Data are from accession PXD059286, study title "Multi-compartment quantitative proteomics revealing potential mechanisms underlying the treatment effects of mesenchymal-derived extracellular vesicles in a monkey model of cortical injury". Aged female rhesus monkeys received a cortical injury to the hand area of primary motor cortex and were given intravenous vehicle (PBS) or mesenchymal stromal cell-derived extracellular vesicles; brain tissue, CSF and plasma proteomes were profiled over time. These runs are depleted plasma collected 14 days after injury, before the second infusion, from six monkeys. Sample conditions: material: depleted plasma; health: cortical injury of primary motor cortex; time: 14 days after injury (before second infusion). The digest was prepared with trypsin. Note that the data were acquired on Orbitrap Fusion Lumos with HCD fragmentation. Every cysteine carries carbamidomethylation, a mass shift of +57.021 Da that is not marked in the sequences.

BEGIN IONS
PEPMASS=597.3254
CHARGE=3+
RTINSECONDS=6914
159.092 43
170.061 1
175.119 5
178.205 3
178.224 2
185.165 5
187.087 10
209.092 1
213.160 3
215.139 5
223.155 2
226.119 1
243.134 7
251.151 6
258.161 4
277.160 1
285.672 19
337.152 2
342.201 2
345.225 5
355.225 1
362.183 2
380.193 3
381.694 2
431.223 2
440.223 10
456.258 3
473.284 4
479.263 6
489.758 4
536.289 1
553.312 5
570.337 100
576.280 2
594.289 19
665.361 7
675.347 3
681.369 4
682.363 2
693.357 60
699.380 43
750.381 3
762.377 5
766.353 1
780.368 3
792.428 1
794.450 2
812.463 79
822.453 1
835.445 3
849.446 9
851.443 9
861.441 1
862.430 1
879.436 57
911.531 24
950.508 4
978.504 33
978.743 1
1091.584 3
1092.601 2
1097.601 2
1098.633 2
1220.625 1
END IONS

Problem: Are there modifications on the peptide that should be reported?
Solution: None to report.

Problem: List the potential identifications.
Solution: HLEVDVWVIEPQGIR
Reliability: very strong, 99%
Alternatives: nothing close

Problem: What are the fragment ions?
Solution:
159.092  imm W
175.119  y1
185.165  internal-VI-CO
213.160  internal-VI
215.139  internal-LE-CO
223.155  a2
226.119  internal-PQ
243.134  internal-LE
251.151  b2
277.160  y5-NH3^2
285.672  y5^2
342.201  internal-LEV
345.225  y3
362.183  b3-H2O
380.193  b3
440.223  b7^2
456.258  y4-NH3
473.284  y4
479.263  b4
489.758  b8^2
553.312  y5-NH3
570.337  y5
576.280  b5-H2O
594.289  b5
665.361  a6
675.347  b6-H2O
681.369  y6-H2O
693.357  b6
699.380  y6
794.450  y7-H2O
812.463  y7
851.443  a7
879.436  b7
911.531  y8
950.508  a8
978.504  b8
1091.584  b9
1220.625  b10